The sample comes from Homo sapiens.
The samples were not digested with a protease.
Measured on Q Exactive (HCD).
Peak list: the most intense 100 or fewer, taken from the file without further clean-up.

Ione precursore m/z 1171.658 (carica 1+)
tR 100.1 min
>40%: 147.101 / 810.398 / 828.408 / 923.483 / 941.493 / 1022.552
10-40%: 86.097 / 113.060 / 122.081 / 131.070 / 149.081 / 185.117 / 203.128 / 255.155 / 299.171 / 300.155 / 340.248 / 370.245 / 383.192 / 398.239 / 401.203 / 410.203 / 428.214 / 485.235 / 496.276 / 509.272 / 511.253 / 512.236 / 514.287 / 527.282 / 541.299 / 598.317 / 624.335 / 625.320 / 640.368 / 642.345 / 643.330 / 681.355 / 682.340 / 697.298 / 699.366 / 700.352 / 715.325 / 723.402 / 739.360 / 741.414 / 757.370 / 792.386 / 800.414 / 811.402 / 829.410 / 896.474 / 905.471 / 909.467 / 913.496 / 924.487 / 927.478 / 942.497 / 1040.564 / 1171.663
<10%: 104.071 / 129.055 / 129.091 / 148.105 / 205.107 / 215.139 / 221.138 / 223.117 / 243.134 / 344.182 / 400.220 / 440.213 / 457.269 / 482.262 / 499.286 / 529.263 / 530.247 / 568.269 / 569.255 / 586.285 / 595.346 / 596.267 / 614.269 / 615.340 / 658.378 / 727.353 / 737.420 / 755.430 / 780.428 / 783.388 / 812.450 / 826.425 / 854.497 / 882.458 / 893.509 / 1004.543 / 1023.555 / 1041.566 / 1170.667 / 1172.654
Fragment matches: [(86.097, "imm(L/I)"), (299.171, "int GGAL"), (300.155, "b3"), (344.182, "int ELT"), (401.203, "b4"), (514.287, "b5"), (625.320, "b6-H2O"), (640.368, "y7-H2O"), (643.330, "b6"), (658.378, "y7"), (682.340, "b7-H2O"), (700.352, "b7"), (739.360, "b8-H2O"), (757.370, "b8"), (800.414, "a9"), (810.398, "b9-H2O"), (811.402, "b9-H2O M+1"), (828.408, "b9"), (829.410, "b9 M+1"), (854.497, "y9-H2O"), (913.496, "a10"), (923.483, "b10-H2O"), (924.487, "b10-H2O M+1"), (941.493, "b10"), (942.497, "b10 M+1"), (1022.552, "b11-H2O"), (1023.555, "b11-H2O M+1"), (1040.564, "b11"), (1041.566, "b11 M+1"), (1171.663, "precursor")]
Peptide candidates:
1. GELTLEGGALVL (0.99)
Modifications: none | Monoisotopic mass: 1170.6496 Da | Explained intensity: 45% | Order taken from the database: G1-L3